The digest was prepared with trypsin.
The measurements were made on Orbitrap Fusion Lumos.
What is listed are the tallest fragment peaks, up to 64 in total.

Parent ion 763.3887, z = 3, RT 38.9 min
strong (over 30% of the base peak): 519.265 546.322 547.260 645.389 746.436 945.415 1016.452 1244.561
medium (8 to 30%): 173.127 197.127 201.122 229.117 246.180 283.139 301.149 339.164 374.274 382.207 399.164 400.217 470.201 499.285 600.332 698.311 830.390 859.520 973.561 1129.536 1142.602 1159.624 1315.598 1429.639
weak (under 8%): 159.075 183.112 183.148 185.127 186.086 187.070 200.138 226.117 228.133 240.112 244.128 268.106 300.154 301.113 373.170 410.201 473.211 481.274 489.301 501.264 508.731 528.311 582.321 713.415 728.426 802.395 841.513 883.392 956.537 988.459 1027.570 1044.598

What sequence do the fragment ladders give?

Precursor neutral mass is 2287.144 Da (m/z 763.3887, charge state 3+).

From the C-terminus, the y series, with water plus one proton (19.018) as its origin:
y2 246.180: +227.162 = a gap, perhaps K + V
y3 374.274: +128.094 = K
y4 489.301: +115.027 = D
y5 546.322: +57.021 = G
y6 645.389: +99.067 = V
y7 746.436: +101.047 = T
y8 859.520: +113.084 = L/I
y9 973.561: +114.041 = N
y10 1044.598: +71.037 = A
y11 1159.624: +115.026 = D
Interval from the last y ion to the full peptide (MH+): 1128.53 = a gap that this step does not resolve

b-ion series, N-terminus onward, starting at 1.007 (a proton):
b 339.164: +338.157 = a gap that this step does not resolve
b 410.201: +71.037 = A
b 547.260: +137.059 = H
b 830.390: +283.130 = a gap, perhaps P + W
b 945.415: +115.025 = D
b 1016.452: +71.037 = A
b 1129.536: +113.084 = L/I
b 1244.561: +115.025 = D
b 1315.598: +71.037 = A
b 1429.639: +114.041 = N

Result: <gap 338.157>AH<gap 283.130>DALDANLTVGDK<gap 227.162>, incomplete where a mass is shown. Each L may be isoleucine.

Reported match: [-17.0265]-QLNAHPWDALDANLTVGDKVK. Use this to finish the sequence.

338.157: [-17.0265]-QLN, 338.159 by calculation
283.130: PW, 283.132 by calculation
227.162: VK, 227.163 by calculation
The whole peptide comes to 2287.160 Da, against 2287.144 measured.

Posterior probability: 99%
Peak labels: b9 1016.452, b5 547.260, b8 945.415, y7 746.436, a5 519.265, b11 1244.561, y5 546.322, y6 645.389, internal ANLT 400.217, b13 1429.639, b3 339.164, b10 1129.536, b12 1315.598, y8 859.520, y3 374.274, y11 1159.624, internal PWD 399.164, y9 973.561, a4 382.207, y2 246.180, internal PWDA 470.201, internal LD 229.117, b7 830.390, y11-NH3 1142.602, internal PWDALD 698.311, internal TV-CO 173.127, internal TV 201.122, a2 197.127, internal GDK 301.149, internal DK 244.128, internal DAL 300.154, y10 1044.598, y4 489.301, internal TVGD 373.170, y9-NH3 956.537, b4 410.201, internal DA 187.070, a7 802.395, internal DA-CO 159.075, a9 988.459, b9++ 508.731, internal DAN 301.113, internal LN 228.133, internal LN-CO 200.138, internal NA 186.086, y7-H2O 728.426, internal TV-H2O 183.112, y8-H2O 841.513, y10-NH3 1027.570, internal AL 185.127, y5-H2O 528.311, b8++ 473.211